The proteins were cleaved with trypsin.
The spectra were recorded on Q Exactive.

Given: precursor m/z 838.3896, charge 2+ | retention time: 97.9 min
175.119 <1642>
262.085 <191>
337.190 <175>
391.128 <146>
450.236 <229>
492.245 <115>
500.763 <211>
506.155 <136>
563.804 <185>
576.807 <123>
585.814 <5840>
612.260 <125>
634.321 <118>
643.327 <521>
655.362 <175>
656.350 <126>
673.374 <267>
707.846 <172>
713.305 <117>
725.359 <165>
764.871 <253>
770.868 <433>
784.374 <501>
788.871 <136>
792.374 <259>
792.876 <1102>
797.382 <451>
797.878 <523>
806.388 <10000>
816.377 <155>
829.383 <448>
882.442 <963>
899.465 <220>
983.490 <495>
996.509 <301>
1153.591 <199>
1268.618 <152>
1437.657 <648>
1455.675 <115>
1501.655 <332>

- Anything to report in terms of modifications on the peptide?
  Yes. Modification entry: oxidation on M1.

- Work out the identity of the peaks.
  175.119 y1 | 673.374 y5 | 899.465 y7 | 450.236 y7 2+ | 500.763 y8 2+ | 585.814 y10 2+ | 643.327 y11 2+ | 707.846 y12 2+ | 764.871 y13 2+ | 262.085 b2 | 391.128 b3 | 506.155 b4 | 1501.655 b13 | 655.362 y5-H2O | 656.350 y5-NH3 | 882.442 y7-NH3 | 983.490 y8-NH3 | 492.245 y8-NH3 2+ | 1153.591 y10-NH3 | 576.807 y10-H2O 2+ | 1268.618 y11-NH3 | 634.321 y11-H2O 2+ | 612.260 b6-CH4SO | 713.305 b7-CH4SO | 1437.657 b13-CH4SO | 806.388 prec-CH4SO 2+ | 829.383 prec-H2O 2+ | 725.359 PEQRVD internal

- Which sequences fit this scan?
  - M(+15.99)NEDGLTPEQRVDR (confident, 99%)